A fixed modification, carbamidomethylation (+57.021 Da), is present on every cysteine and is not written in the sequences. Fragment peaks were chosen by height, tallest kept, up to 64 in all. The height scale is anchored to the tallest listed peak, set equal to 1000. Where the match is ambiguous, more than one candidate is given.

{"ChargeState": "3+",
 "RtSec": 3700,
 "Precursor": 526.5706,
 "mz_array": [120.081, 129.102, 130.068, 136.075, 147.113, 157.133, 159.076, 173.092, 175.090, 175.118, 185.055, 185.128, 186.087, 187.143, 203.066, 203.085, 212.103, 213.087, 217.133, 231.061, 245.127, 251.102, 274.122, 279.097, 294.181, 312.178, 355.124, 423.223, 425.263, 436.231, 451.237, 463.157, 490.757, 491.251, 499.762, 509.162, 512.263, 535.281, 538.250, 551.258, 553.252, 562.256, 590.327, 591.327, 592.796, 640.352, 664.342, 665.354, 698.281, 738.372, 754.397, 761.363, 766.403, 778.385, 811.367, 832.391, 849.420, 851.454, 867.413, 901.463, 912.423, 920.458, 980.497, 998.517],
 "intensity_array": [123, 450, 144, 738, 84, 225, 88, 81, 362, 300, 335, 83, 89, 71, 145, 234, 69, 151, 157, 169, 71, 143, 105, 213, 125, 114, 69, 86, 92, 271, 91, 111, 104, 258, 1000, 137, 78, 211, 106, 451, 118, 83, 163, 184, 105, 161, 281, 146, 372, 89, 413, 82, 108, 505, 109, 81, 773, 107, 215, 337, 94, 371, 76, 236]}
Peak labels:
175.118  y1
312.178  y2
425.263  y3
640.352  y5
754.397  y6
901.463  y7
451.237  y7(2+)
998.517  y8
499.762  y8(2+)
535.281  y9(2+)
592.796  y10(2+)
231.061  b2
490.757  y8-H2O(2+)
491.251  y8-NH3(2+)
203.066  a2
120.081  Imm-F
136.075  Imm-Y
Rank 1: DDYDAPFNNTIHR
Confidence in the match: very strong, 99%
Modified residues: none; Elemental formula: C68H96N20O24; Mass error: -0.4 ppm; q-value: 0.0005; Source protein: Uncharacterized protein Rv0559c (Rv0559c, P9WKL3); Residues: 26-38; Organism: Mycobacterium tuberculosis; Measured neutral mass: 1576.690 Da; Cleavage: one end was not made by the enzyme

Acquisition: The sample was taken from Mycobacterium tuberculosis H37Rv. Proteolytic enzyme: trypsin. The instrument in this experiment was Orbitrap Eclipse.